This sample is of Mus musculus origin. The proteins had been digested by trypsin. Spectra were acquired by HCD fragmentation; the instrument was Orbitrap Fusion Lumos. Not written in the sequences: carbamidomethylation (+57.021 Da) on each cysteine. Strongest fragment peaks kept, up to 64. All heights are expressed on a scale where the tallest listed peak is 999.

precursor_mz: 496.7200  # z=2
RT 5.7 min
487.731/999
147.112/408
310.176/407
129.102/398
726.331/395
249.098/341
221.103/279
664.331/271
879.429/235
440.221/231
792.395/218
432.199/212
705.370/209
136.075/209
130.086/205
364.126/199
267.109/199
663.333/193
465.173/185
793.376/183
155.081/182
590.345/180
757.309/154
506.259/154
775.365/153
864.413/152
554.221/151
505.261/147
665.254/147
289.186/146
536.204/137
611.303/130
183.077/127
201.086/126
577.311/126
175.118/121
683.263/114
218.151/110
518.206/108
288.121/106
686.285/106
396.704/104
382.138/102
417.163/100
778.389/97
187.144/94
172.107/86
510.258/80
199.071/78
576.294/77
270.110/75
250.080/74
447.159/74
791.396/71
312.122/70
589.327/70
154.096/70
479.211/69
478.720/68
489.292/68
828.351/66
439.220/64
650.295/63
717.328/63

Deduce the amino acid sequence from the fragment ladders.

For precursor m/z 496.7200 and charge 2+: neutral mass 991.425 Da.

y ions, from the C-terminus, starting at water plus a proton (19.018):
y1 147.112: +128.094 = K
y2 310.176: +163.064 = Y
y3 439.220: +129.044 = E
y4 510.258: +71.038 = A
y5 611.303: +101.045 = T
y6 726.331: +115.028 = D
From the end of the y ladder to the whole peptide (MH+): 266.10 = a gap (could be E + H, in either order)

b series | from N-terminus | start H+ (1.007):
b2 267.109: +266.102 = a gap (could be E + H, in either order)
b3 382.138: +115.029 = D
b5 554.221: +172.083 = a gap (could be A + T, in either order)
b6 683.263: +129.042 = E
Interval from the last b ion to the full peptide (MH+ less H2O): 291.16 = a gap (could be K + Y, in either order)

What the steps support is [266.102 Da]DTAEYK; they leave the rest open.

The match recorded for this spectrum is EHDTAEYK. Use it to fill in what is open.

The gap of 266.102 is EH, calculated 266.102.
Total: 991.425 Da calculated, 991.425 Da from the precursor.

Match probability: 99%
Fragment matches: 147.112 y1 | 310.176 y2 | 439.220 y3 | 510.258 y4 | 611.303 y5 | 726.331 y6 | 432.199 y7(2+) | 267.109 b2 | 382.138 b3 | 554.221 b5 | 683.263 b6 | 129.102 y1-H2O | 130.086 y1-NH3 | 249.098 b2-H2O | 364.126 b3-H2O | 465.173 b4-H2O | 665.254 b6-H2O | 270.110 int(DTA-H2O) | 288.121 int(DTA) | 417.163 int(DTAE) | 136.075 imm(Y)